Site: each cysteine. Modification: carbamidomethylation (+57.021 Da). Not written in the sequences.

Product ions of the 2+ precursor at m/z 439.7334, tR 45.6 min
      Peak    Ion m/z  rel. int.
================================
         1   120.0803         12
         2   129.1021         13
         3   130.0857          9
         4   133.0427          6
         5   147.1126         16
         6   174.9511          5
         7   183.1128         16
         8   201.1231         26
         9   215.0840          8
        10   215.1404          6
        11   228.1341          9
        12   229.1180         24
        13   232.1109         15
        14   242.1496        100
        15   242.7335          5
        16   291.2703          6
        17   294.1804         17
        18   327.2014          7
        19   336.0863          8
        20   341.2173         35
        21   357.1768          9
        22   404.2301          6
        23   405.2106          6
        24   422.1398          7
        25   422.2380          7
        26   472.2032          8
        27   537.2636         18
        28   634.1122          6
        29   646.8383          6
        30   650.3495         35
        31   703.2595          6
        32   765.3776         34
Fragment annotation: y1 +K 147.1126, y2 +F 294.1804, y3 +Q 422.2380, y4 +D 537.2636, y5 +I 650.3495, y6 +D 765.3776, b2 +LD 229.1180, y1-H2O 129.1021, y1-NH3 130.0857, y3-H2O 404.2301, y3-NH3 405.2106, a2 201.1231, internal IDQ 357.1768, internal DIDQ 472.2032, imm F 120.0803
Top candidate: LDIDQFK (very strong)
Modifications: none
Formula: C40H63N9O13
Mass error: -2.6 ppm
Intensity explained: 49%
Cleavages seen: 6 of 6
Precursor neutral mass: 877.452 Da
Stretches of unproven order: none

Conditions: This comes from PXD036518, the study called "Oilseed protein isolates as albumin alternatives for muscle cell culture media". Sample conditions: organism: Brassica napus; material: rapeseed protein isolate; extract: alkaline extraction, acid precipitation, soluble at pH 7.2, ultrafiltration 3 kDa. The proteins were cleaved with trypsin. Instrument and fragmentation method: Orbitrap Exploris 480, HCD.